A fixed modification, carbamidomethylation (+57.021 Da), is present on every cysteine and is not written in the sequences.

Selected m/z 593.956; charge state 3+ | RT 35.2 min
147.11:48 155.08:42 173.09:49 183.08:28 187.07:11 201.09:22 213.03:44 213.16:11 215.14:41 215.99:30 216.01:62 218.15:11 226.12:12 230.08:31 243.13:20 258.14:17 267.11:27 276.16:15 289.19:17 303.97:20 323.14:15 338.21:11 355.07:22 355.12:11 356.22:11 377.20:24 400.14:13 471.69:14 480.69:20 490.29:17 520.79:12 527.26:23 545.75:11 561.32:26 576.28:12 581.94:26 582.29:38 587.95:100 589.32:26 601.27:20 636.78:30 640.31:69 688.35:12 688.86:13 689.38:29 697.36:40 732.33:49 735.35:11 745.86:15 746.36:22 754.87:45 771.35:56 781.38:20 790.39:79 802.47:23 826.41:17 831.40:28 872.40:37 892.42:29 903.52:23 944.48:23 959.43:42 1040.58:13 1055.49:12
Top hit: EAADSEHHTLQALTEK (confident)
Molecular formula: C74H118N22O29; Observed mass: 1778.846 Da; Residues the ladder does not order: E1-A2, S5-E6
Fragment matches: 147.11 y1, 173.09 a2, 183.08 b2-H2O, 187.07 int(AD), 201.09 b2, 215.14 int(TL), 258.14 y2-H2O, 276.16 y2, 377.20 y3, 480.69 b9-H2O^2, 490.29 y4, 520.79 y9^2, 527.26 y14^3, 561.32 y5, 587.95 precursor-H2O^3, 589.32 y10^2, 601.27 b11-H2O^2, 636.78 b12-H2O^2, 688.35 y12-H2O^2, 689.38 y6, 697.36 y12^2, 745.86 y13-H2O^2, 746.36 y13-NH3^2, 754.87 y13^2, 781.38 y14-H2O^2, 790.39 y14^2, 802.47 y7, 903.52 y8, 1040.58 y9
Probable second peptide in the scan: DNSTMGYMAAK, charge 2, m/z 594.76; its peaks: 218.15 y2, 230.08 b2, 289.19 y3, 640.31 y6, 771.35 y7, 872.40 y8, 959.43 y9

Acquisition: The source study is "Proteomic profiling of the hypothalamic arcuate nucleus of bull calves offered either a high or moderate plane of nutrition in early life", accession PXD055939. Sample origin: Bos taurus. Sample conditions: material: hypothalamic arcuate nucleus. Protease: trypsin. Instrument: Q Exactive HF; fragmentation: HCD.